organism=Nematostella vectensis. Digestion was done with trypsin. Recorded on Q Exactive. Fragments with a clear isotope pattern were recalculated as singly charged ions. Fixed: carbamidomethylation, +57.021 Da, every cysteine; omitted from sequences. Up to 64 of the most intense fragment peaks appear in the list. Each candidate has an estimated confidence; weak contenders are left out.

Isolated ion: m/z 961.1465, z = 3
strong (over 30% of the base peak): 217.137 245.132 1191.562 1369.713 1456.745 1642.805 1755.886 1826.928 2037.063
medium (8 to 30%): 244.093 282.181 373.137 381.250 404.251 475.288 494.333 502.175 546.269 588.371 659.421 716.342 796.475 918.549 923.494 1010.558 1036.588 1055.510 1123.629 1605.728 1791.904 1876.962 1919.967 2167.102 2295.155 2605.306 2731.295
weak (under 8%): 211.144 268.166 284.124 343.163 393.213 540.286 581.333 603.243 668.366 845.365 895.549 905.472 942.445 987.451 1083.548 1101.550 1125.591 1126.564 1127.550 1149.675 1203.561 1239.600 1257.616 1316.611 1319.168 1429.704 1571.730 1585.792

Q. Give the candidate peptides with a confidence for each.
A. IMVDQEEPIALGESPFDDVHALAGSLK
Probability: 99%
Other candidates: none

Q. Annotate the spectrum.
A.
mz,ion
211.14,int. PI
217.14,a2
244.09,int. DQ
245.13,b2
282.18,int. PIA
343.16,int. VDQ
373.14,int. DQE
404.25,y4
475.29,y5
502.18,int. DQEE
581.33,int. PIALGE
588.37,y6
796.48,y8
845.37,b7
895.55,y9
1010.56,y10
1055.51,b9
1083.55,y21^2
1125.59,y11
1126.56,b10
1239.60,b23^2
1319.17,y25^2
1369.71,y13
1456.75,y14
1585.79,y15
1642.81,y16
1755.89,y17
1826.93,y18
2037.06,y20
2295.16,y22

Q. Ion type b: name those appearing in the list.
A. b2, b7, b9, b10 and b23.